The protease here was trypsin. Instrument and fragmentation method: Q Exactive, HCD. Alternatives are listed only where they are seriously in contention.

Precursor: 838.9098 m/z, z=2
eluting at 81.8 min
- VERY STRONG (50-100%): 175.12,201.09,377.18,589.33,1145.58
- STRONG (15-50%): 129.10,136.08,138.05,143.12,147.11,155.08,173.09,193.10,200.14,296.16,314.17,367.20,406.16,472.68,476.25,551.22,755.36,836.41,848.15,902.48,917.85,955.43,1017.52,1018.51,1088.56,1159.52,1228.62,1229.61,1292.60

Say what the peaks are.
a2 = 173.09; y1 = 175.12; b2 = 201.09; b3-H2O = 296.16; b3 = 314.17; b4-H2O = 367.20; y3 = 377.18; y4 = 476.25; y5 = 589.33; y8 = 902.48; y9 = 1017.52; y10 = 1088.56; y11 = 1145.58; y12 = 1292.60

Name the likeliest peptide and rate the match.
EALAM[+15.9949]GADEAILVSDR
Probability correct: 0.99
Competing matches: n/a

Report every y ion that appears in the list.
y1, y3, y4, y5, y8, y9, y10, y11 and y12.

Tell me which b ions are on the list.
b2 and b3.